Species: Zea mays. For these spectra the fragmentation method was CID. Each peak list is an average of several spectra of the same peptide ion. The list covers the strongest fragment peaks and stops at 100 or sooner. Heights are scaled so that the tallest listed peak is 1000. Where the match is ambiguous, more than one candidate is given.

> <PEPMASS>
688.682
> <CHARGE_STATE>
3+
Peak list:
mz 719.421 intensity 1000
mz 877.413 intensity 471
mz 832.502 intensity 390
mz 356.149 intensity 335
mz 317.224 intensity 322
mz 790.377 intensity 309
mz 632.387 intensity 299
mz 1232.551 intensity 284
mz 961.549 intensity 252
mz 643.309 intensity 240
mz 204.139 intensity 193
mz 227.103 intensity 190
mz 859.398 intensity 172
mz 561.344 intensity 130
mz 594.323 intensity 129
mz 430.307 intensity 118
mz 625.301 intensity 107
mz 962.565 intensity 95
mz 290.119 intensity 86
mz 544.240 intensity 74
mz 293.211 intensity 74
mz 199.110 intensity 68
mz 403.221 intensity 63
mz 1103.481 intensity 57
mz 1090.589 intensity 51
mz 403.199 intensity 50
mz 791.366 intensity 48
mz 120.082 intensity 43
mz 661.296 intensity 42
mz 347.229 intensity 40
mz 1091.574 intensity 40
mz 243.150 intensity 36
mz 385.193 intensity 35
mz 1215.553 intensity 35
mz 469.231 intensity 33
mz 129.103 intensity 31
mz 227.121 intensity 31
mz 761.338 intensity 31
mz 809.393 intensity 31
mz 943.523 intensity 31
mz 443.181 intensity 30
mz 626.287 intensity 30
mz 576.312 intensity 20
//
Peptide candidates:
1) DGENKVFSPEEISAMILGK (99%)
Molecular formula: C90H146N22O31S
Matched intensity: 92%
Explained peaks:
y2	204.139
y3	317.224
y4	430.307
y5	561.344
y6	632.387
y7	719.421
y8	832.502
y9	961.549
y10	1090.589
y11²⁺	594.323
b5	544.240
b6	643.309
b7	790.377
b8	877.413
b11	1232.551
y1-H2O	129.103
y9-H2O	943.523
b6-H2O	625.301
b6-NH3	626.287
b8-H2O	859.398
internal-PE-CO	199.110
internal-PE	227.103
internal-NK	243.150
internal-SAM	290.119
internal-PEE	356.149
internal-ISAM	403.199
internal-SPEE	443.181
internal-PEEI	469.231
imm(F)	120.082
y9 M+1	962.565
y10 M+1	1091.574